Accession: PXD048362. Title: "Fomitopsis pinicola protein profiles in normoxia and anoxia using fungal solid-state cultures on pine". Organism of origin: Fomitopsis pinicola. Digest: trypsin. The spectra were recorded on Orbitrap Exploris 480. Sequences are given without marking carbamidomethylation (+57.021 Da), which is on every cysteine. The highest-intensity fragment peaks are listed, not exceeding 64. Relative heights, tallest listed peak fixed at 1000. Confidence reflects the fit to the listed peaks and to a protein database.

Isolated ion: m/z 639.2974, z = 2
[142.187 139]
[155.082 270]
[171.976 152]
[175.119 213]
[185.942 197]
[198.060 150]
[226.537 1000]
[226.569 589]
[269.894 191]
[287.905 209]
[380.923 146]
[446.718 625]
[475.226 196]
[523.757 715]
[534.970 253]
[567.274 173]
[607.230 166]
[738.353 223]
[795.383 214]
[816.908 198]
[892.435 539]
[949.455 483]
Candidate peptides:
1. SGSPGPGGTGYGQR: 0.99
Mods: none; Elemental formula: C52H80N18O20; Source protein: protein kinase C (FOMPIDRAFT_1112130, S8EJ91); Location: 92-105; Precursor neutral mass: 1276.580 Da
Matched peaks:
175.119,y1
738.353,y7
795.383,y8
892.435,y9
446.718,y9^2+
949.455,y10
475.226,y10^2+
523.757,y11^2+
567.274,y12^2+
155.082,int. PG